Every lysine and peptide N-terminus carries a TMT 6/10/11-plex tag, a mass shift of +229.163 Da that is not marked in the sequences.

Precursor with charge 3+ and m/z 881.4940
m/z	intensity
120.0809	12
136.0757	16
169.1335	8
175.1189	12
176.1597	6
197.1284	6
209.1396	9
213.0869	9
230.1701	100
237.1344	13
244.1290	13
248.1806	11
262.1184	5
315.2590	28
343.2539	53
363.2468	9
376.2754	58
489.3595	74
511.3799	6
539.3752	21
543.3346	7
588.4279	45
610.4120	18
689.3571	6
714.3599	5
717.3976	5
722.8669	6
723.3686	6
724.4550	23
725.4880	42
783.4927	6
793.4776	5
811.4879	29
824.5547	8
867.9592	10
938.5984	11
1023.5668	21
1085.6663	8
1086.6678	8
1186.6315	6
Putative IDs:
  LPVANSPDYGNSLFNVHVLK 99%
Formula: C116[13C]8H194N28[15N]2O33; Mass error: -1.2 ppm; Bonds covered: 14 of 19; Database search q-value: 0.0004; Observed mass: 2641.460 Da; Order not fixed by the main ion series: P2-V3, P7-D8, G10-L13
Assigned peaks:
- 120.0809: immonium F
- 136.0757: immonium Y
- 169.1335: internal PV-CO
- 197.1284: internal PV
- 209.1396: internal VH-CO
- 213.0869: internal PD
- 230.1701: tag ion
- 237.1344: internal VH
- 262.1184: internal FN
- 315.2590: a1
- 343.2539: b1
- 363.2468: y4++
- 376.2754: y1
- 489.3595: y2
- 511.3799: a3
- 539.3752: b3
- 543.3346: y7++
- 588.4279: y3
- 610.4120: b4
- 724.4550: b5
- 725.4880: y4
- 783.4927: a6
- 793.4776: b6-H2O
- 811.4879: b6
- 824.5547: y5
- 938.5984: y6
- 1023.5668: b8
- 1085.6663: y7
- 1086.6678: y7 isotope
- 1186.6315: b9

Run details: Taxonomy: Drosophila melanogaster. Conditions of this sample: run type: fraction series; strain: w1118; material: thorax (skeletal muscle), male; mixed conditions: age 1 week and 8 weeks; fraction: 11. Proteolysis was carried out with trypsin. Instrument: Orbitrap Fusion, HCD.